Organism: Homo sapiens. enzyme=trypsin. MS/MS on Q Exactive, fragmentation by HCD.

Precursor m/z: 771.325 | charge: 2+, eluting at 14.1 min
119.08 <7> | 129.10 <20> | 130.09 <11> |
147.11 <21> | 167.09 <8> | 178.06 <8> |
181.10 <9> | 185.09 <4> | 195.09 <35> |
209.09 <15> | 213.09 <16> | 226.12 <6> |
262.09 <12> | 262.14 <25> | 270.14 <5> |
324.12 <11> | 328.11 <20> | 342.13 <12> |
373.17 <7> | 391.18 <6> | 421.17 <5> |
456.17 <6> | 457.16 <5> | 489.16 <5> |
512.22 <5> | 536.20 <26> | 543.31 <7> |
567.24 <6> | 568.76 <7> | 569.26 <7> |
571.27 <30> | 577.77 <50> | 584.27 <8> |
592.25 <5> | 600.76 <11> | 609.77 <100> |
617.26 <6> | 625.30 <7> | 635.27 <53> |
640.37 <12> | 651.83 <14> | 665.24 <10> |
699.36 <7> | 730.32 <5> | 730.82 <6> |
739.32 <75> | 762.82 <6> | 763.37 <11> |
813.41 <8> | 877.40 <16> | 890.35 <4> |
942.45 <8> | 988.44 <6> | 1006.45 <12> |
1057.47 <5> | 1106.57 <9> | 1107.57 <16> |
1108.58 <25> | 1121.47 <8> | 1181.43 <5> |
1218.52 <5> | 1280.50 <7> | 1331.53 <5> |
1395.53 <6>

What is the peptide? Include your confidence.
(-17.03)-QPDPDENKPM(+15.99)EDK
ID confidence: very strong

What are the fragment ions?
y1-H2O = 129.10, y1-NH3 = 130.09, y1 = 147.11, a2 = 181.10, internal PD-CO = 185.09, b2 = 209.09, internal PD = 213.09, y2 = 262.14, b3 = 324.12, internal DPD = 328.11, internal PDE = 342.13, y3-H2O = 373.17, y3 = 391.18, b4 = 421.17, internal PDEN = 456.17, internal DPDE = 457.16, internal PM(+15.99)ED = 489.16, b5 = 536.20, y5-CH4SO = 571.27, y10-CH4SO++ = 577.77, internal PDENK = 584.27, y10-H2O++ = 600.76, y10++ = 609.77, y5-H2O = 617.26, y5 = 635.27, b6 = 665.24, y6-CH4SO = 699.36, p-CH4SO++ = 739.32, p-NH3++ = 762.82, y6 = 763.37, y7-CH4SO = 813.41, y7 = 877.40, b8-NH3 = 890.35, y8-CH4SO = 942.45, y8-H2O = 988.44, y8 = 1006.45, y9-CH4SO = 1057.47, y9 = 1121.47, y10 = 1218.52, b11 = 1280.50, b12-CH4SO = 1331.53, b12 = 1395.53

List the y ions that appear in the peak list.
y1, y2, y3, y5, y6, y7, y8, y9 and y10.

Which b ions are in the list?
b2, b3, b4, b5, b6, b11 and b12.